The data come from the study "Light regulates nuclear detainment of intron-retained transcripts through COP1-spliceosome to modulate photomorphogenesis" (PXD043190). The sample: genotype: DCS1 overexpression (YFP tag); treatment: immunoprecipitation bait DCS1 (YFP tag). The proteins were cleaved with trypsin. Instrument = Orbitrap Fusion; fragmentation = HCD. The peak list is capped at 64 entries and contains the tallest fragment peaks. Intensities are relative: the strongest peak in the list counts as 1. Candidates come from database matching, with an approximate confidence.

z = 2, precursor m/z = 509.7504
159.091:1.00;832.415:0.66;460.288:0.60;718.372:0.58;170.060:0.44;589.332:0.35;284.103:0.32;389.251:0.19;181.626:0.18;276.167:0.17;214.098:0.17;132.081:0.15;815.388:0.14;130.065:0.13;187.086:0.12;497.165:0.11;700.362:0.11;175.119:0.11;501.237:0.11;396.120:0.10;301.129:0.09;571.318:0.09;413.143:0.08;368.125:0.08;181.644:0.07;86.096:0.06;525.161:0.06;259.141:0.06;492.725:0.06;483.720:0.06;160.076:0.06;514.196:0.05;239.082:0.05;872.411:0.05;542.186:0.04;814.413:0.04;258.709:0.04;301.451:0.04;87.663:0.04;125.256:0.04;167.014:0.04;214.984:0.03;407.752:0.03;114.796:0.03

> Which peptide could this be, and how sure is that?
WNEEAITR
Probability: 99%
Other possibilities: n/a

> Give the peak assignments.
175.119 (y1), 276.167 (y2), 389.251 (y3), 460.288 (y4), 589.332 (y5), 718.372 (y6), 832.415 (y7), 301.129 (b2), 259.141 (y2-NH3), 571.318 (y5-H2O), 700.362 (y6-H2O), 814.413 (y7-H2O), 815.388 (y7-NH3), 284.103 (b2-NH3), 413.143 (b3-NH3), 542.186 (b4-NH3), 501.237 (p-NH3^2), 86.096 (immonium L/I), 159.091 (immonium W)

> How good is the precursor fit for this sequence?
Taking 509.7513 as the calculated m/z, the error equals -1.7 ppm.

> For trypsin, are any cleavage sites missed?
Missed sites: 0.

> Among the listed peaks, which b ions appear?
b2.

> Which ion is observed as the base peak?
At m/z 159.091: immonium W, corresponding to the immonium ion of tryptophan.